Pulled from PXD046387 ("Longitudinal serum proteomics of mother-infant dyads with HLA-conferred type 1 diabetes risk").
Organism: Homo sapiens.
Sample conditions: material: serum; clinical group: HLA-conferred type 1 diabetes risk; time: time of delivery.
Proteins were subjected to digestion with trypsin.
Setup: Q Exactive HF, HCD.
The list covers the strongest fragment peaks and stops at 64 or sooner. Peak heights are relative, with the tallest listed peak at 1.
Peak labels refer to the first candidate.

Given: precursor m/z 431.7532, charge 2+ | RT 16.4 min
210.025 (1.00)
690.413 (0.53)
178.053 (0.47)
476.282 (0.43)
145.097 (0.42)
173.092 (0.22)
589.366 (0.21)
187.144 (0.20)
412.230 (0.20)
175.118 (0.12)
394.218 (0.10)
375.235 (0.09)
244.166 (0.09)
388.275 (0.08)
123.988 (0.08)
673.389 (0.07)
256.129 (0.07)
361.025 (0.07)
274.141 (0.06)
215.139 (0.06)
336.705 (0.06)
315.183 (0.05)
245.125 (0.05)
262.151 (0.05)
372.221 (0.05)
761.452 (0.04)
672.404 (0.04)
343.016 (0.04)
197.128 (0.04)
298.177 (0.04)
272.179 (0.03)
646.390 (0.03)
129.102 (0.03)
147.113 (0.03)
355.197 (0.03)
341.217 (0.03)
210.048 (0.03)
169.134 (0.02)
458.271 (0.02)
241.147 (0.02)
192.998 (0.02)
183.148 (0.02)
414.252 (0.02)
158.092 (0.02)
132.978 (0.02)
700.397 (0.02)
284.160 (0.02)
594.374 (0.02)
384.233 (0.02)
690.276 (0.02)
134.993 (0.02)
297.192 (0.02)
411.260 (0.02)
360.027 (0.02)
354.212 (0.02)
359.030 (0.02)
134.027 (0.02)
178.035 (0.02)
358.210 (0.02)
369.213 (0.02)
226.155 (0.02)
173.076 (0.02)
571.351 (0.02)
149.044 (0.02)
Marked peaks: 175.118 (y1) | 262.151 (y2) | 375.235 (y3) | 476.282 (y4) | 589.366 (y5) | 690.413 (y6) | 761.452 (y7) | 173.092 (b2) | 274.141 (b3) | 158.092 (y1-NH3) | 245.125 (y2-NH3) | 358.210 (y3-NH3) | 458.271 (y4-H2O) | 571.351 (y5-H2O) | 672.404 (y6-H2O) | 673.389 (y6-NH3) | 336.705 (y6-H2O^2) | 372.221 (y7-H2O^2) | 256.129 (b3-H2O) | 369.213 (b4-H2O) | 145.097 (a2) | 187.144 (internal-TL-CO) | 197.128 (internal-TL-H2O) | 215.139 (internal-TL)
Peptide: TATLTISR
Posterior probability: 99%
Modified residues: none
Calculated mass: 861.4920 Da
Precursor mass error: -0.2 ppm
Bond coverage: 7 of 7
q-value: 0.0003
Precursor neutral mass: 861.492 Da
Termini: one end was not made by the enzyme
Residues the ladder does not order: none